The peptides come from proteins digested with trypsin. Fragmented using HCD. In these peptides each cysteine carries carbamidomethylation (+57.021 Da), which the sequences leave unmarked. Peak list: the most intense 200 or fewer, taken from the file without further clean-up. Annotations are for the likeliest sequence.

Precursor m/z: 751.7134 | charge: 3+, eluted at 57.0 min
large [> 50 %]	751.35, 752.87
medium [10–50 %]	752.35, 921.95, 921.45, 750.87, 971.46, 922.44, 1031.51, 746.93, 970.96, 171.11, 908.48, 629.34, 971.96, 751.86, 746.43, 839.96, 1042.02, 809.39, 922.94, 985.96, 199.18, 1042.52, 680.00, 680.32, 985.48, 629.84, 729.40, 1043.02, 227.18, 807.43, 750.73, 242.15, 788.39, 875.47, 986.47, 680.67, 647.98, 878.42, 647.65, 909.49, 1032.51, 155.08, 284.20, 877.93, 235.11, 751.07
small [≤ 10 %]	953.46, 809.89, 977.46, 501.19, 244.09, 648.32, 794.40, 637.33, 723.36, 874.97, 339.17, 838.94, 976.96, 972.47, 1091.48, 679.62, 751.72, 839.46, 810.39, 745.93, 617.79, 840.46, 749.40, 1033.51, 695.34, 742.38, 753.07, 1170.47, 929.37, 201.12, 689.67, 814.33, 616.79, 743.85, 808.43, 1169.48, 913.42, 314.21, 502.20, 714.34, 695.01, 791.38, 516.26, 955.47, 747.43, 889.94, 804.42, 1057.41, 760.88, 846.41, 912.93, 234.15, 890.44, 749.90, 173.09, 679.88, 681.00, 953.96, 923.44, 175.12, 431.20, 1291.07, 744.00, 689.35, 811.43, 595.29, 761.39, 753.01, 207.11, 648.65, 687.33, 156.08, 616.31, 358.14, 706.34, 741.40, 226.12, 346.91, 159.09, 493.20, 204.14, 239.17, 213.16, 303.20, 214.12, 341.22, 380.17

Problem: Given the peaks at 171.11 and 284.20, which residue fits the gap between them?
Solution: The gap comes to 113.09. The residue that fits is leucine or isoleucine (L/I), residue mass 113.08.

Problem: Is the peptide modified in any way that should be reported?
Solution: Yes, report oxidation on M6.

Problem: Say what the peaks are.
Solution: {"171.11": "b2", "234.15": "y2", "284.20": "b3", "341.22": "int. VLQ", "616.79": "b12^2", "637.33": "y5", "695.01": "y19^3", "743.85": "b15-NH3^2", "751.72": "parent^3", "760.88": "y14^2", "761.39": "y14^2 13C", "804.42": "y15^2", "807.43": "y7", "808.43": "y7 13C", "877.93": "y16^2", "878.42": "y16^2 13C", "908.48": "y8", "909.49": "y8 13C", "912.93": "y17-NH3^2", "921.45": "y17^2", "921.95": "y17^2 13C", "922.44": "y17^2 13C2", "922.94": "y17^2 13C3", "976.96": "y18-NH3^2", "977.46": "y18-NH3^2 13C", "985.48": "y18^2", "1042.02": "y19^2", "1042.52": "y19^2 13C", "1043.02": "y19^2 13C2"}

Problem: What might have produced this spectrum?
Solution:
1. AVLQSM[Oxidation]SGRDGNITGIQQFSK [99%]